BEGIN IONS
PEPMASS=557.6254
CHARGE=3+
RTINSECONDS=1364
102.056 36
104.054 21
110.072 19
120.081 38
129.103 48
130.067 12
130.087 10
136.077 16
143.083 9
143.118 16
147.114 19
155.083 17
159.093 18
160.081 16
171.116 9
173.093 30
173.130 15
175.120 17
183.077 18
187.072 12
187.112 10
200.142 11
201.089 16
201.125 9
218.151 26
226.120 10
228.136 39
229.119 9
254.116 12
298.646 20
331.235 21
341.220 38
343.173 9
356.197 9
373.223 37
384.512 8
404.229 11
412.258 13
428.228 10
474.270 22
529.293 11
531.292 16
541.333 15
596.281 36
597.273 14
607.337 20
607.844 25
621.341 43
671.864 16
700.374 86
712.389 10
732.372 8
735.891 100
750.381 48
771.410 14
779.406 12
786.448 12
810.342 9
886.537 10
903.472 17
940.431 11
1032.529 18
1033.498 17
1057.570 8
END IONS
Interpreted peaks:
ion	m/z
a1	102.056
Imm-F	120.081
int(AA)	143.083
a2	173.093
y1	175.120
b2-H2O	183.077
int(GE)	187.072
y3++	187.112
b2	201.089
b3-H2O	254.116
b6-H2O++	298.646
int(GER)	343.173
y3-NH3	356.197
y3	373.223
y4	474.270
y9++	529.293
b6-H2O	596.281
b6-NH3	597.273
y10++	607.337
y10++ iso1	607.844
y5	621.341
y11++	671.864
y12++	700.374
y6-H2O	732.372
y13++	735.891
y6	750.381
y14++	771.410
b9-H2O	903.472
b10-H2O	1032.529
b10-NH3	1033.498
y9	1057.570
Likeliest peptide: EAAGERPPLEFTPTR
Probability: 0.99
Modified residues: none; Elemental formula: C73H115N21O24; Mass error: +7.2 ppm; From protein: Coenzyme A biosynthesis bifunctional protein CoaBC (coaBC, A0A4P6HGY0); Location: 300-314; Neutral mass: 1669.854 Da; Order not shown by the fragments: P7-L9, P13-T14

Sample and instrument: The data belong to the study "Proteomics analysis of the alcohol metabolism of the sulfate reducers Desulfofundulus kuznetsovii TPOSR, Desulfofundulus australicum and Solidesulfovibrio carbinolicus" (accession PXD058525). The sample: material: cells; genotype: wild type; treatment: electron donor: methanol; dose: 20 mM; medium: sulfate basal medium with cobalt and vitamin B12; time: mid-exponential phase. The digest was prepared with trypsin. Spectra from Orbitrap Exploris 480, fragmentation method HCD.